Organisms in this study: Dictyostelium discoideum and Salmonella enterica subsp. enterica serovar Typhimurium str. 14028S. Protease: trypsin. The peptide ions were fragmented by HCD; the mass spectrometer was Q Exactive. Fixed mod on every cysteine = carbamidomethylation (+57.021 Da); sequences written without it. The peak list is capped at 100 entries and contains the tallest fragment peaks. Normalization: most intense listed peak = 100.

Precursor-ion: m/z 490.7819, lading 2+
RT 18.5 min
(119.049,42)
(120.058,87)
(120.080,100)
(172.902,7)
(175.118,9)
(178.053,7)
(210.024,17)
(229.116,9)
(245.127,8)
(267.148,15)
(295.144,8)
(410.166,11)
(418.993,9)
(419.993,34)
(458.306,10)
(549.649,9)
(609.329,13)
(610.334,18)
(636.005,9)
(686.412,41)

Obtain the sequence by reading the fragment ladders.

A precursor at m/z 490.7819 with charge 2+ means a neutral mass of 979.549 Da.

y series, C-terminal end first, starting from the mass of water plus a proton (19.018):
y1 175.118: +156.100 = R
y? 458.306: +283.188 = residues left unassigned
y? 686.412: +228.106 = tentatively D + L/I, or E + V, or M + P, order unknown
Last y ion to whole peptide (MH+): 294.14 = tentatively F + F

Stepping through the b ions from the N-terminus, beginning from a proton (1.007):
b2 295.144: +294.137 = tentatively F + F
b3 410.166: +115.022 = D

Across the two ladders, b 410.166 to the complement of y 458.306: 113.09 = L/I

Putting the steps together: (294.137 Da)DL(283.188 Da)R. This is not a full sequence. Leu and Ile weigh the same, so both are written L.

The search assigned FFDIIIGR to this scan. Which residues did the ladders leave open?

294.137 Da is FF, whose residues add up to 294.137.
283.188 Da is IIG, whose residues add up to 283.190.
Calculated mass 979.549 Da; observed 979.549 Da.

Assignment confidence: 0.90
Interpreted peaks:
120.080 → immonium F
686.412 → y6
267.148 → a2
410.166 → b3
458.306 → y4
229.116 → internal DI
175.118 → y1
295.144 → b2